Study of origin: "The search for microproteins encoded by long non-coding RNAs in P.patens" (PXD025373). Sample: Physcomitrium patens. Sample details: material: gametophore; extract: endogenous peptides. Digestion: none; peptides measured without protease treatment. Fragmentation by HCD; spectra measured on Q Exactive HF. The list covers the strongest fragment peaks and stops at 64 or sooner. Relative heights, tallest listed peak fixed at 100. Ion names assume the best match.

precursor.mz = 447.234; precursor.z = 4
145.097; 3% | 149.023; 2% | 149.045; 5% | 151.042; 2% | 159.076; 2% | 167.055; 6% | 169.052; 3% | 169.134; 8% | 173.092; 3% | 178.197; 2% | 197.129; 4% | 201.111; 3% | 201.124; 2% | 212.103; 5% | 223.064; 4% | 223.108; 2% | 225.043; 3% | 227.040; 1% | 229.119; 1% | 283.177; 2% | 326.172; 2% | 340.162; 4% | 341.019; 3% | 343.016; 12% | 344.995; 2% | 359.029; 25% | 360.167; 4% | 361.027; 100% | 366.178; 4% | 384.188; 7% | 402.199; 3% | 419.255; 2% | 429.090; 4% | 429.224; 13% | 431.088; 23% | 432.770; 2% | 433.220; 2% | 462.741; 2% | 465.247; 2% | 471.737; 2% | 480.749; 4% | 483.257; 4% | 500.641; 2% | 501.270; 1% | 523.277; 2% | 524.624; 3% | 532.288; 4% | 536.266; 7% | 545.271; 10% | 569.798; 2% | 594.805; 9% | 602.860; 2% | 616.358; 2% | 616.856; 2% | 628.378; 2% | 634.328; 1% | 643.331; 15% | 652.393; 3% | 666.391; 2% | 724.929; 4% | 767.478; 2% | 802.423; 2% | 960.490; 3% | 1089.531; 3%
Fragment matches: {"223.108": "y2", "360.167": "y3", "616.358": "y5", "802.423": "y7", "960.490": "y9", "480.749": "y9^2", "1089.531": "y10", "545.271": "y10^2", "594.805": "y11^2", "643.331": "y12^2", "429.224": "y12^3", "173.092": "b2", "402.199": "b5", "501.270": "b6", "536.266": "y10-18^2", "634.328": "y12-18^2", "384.188": "b5-18", "483.257": "b6-18", "145.097": "a2", "326.172": "internal PVE"}
Candidate: TAAGTVPVEGTGEKKHGF
Match probability: 0.99
Close rivals: nothing close
Monoisotopic mass: 1784.9057 Da
Matched intensity: 26%
Source protein: Dehydrin (LOC112290692, A0A7I4AP25)
Position in protein: 130-147
Protein's organism: Physcomitrium patens
Residues whose order the peaks leave open: T1-A2, A3-T5, G10-T11, G12-E13, G17-F18